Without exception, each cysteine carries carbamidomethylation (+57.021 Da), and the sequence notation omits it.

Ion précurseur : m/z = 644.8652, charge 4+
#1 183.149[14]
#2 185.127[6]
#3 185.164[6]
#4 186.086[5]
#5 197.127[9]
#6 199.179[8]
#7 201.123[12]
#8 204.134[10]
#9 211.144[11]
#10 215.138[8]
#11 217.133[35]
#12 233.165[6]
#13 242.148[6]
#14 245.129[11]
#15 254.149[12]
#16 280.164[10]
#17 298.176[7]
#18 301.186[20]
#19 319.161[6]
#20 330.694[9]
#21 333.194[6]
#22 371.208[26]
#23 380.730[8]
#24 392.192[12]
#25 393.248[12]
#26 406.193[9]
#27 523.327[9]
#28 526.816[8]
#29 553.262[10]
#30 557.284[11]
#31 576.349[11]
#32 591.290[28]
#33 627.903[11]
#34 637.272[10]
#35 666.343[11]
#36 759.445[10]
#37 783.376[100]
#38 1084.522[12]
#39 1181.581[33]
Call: VPGVGLVHLPLSLLPGPFPESHWK
Confidence: 0.90
Not ruled out: nothing close
Mods: none; Formula: C125H190N30O29; Calculated monoisotopic mass: 2575.4315 Da; Precursor error: +0.1 ppm; Bond coverage: 9 of 23
Ion assignments: internal LP-CO 183.149; b2 197.127; internal LS 201.123; internal LP 211.144; internal PF-CO 217.133; internal PF 245.129; b3 254.149; internal PLS-H2O 280.164; internal PLS 298.176; y2 333.194; y6++ 392.192; b6 523.327; y4 557.284; b12-H2O++ 576.349; y10++ 591.290; internal PESHW 637.272; b8 759.445; y6 783.376; y9 1084.522; y10 1181.581

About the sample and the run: Species: Glycine max. Experimental condition: material: leaf; setting: growth chamber, vermiculite; time: 28 days after planting. Digestion: trypsin. Mass spectrometer used: Q Exactive HF.